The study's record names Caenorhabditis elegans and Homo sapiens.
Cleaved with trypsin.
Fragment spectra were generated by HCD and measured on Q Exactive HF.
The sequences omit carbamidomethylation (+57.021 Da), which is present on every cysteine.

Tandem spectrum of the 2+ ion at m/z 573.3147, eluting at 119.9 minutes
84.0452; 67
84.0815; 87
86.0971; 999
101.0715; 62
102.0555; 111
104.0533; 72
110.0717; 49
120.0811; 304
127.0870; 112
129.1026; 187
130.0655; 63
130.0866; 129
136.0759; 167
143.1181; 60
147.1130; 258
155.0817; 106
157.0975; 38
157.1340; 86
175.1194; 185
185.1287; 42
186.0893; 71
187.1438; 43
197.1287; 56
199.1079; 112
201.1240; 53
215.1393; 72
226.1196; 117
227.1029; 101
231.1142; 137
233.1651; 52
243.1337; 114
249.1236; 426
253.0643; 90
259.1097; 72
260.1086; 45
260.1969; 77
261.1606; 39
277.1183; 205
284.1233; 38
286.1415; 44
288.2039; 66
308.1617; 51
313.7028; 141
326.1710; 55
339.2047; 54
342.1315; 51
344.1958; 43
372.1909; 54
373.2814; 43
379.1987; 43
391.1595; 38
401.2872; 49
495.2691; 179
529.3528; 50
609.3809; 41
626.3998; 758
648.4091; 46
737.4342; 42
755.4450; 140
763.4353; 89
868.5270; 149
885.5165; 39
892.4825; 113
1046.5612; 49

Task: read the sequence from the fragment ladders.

Precursor neutral mass is 1144.615 Da (m/z 573.3147, charge state 2+).

y series read C-terminus first; origin at water plus a proton (19.018):
y1 147.1130: +128.0952 = K
y2 260.1969: +113.0839 = L/I
y3 373.2814: +113.0845 = L/I
y5 648.4091: +275.1277 = a mass that would fit F + Q, or K + M(+15.99)
y6 763.4353: +115.0262 = D
y7 892.4825: +129.0472 = E
y9 1046.5612: +154.0787 = a mass that would fit G + P
MH+ exceeds the last y ion by 99.06, corresponding to V

Partial sequence: V<154.0787>ED<275.1277>LLK. Any L could be I.

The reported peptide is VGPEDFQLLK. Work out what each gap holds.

Gap 154.0787 -> GP (154.074)
Gap 275.1277 -> FQ (275.127)
Total: 1144.613 Da calculated, 1144.615 Da from the precursor.

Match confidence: 0.99
Labelled peaks: 147.1130 [y1+] | 260.1969 [y2+] | 373.2814 [y3+] | 648.4091 [y5+] | 763.4353 [y6+] | 892.4825 [y7+] | 495.2691 [y8++] | 1046.5612 [y9+] | 157.0975 [b2+] | 130.0866 [y1-NH3+] | 129.1026 [a2+] | 284.1233 [GPE internal] | 342.1315 [PED internal] | 391.1595 [DFQ internal] | 84.0452 [immonium E-H2O] | 84.0815 [immonium K-NH3] | 86.0971 [immonium L/I] | 101.0715 [immonium Q] | 102.0555 [immonium E] | 120.0811 [immonium F]